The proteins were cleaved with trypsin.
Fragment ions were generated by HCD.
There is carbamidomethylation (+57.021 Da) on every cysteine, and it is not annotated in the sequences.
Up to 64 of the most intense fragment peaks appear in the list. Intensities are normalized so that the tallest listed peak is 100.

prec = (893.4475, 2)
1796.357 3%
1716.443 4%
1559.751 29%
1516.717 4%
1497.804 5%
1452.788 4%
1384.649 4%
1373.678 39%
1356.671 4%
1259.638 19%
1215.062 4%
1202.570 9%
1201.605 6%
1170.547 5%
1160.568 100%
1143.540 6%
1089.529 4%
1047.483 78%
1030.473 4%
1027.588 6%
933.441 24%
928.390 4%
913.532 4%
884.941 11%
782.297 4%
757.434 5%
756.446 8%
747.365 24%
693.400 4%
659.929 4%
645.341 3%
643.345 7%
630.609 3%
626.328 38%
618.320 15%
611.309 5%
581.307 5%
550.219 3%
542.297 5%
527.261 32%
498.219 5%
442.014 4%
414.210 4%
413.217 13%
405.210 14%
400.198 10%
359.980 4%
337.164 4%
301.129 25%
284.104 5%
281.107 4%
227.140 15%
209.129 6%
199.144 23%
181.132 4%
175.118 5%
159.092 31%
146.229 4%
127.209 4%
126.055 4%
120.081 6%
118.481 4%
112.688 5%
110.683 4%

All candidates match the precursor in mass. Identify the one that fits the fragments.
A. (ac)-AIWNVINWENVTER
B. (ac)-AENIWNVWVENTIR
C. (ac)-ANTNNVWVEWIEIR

The answer is A, (ac)-AIWNVINWENVTER. How many b and y ions does each candidate match? 14 for A, 1 for B and 1 for C.

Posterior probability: 0.99
Annotated peaks:
1160.57: y9+
1047.48: y8+
1373.68: y11+
626.33: b5+
527.26: b4+
159.09: immonium W
1559.75: y12+
301.13: internal WN
933.44: y7+
747.37: y6+
199.14: a2+
1259.64: y10+
227.14: b2+
618.32: y5+
405.21: y3+
413.22: b3+
884.94: precursor-NH3++
400.20: internal WNV
1143.54: y9-NH3+
209.13: b2-H2O+
175.12: y1+
414.21: internal IWN